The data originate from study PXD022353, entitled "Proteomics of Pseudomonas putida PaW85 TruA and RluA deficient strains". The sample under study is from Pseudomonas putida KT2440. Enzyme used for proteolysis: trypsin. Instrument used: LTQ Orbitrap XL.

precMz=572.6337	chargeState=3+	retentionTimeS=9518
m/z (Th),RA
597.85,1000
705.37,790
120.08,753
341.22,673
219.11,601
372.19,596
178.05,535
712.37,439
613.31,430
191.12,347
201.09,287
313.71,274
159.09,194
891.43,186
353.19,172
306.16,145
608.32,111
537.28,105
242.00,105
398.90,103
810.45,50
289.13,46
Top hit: HGIGTFVLDAPATGGFR, probability 90%
Formula: C78H118N22O22; Cleavages seen: 6 of 16; Protein: Transcriptional regulator, GntR family (PP_3603, Q88GW4); Organism: Pseudomonas putida; Precursor neutral mass: 1714.879 Da; Order not fixed by the main ion series: H1-F6, D9-A10, T13-R17
Ions assigned:
* 120.08 = imm F
* 353.19 = y7(2+)
* 537.28 = y5
* 608.32 = y6
* 613.31 = b6
* 705.37 = y7
* 712.37 = b7
* 891.43 = y9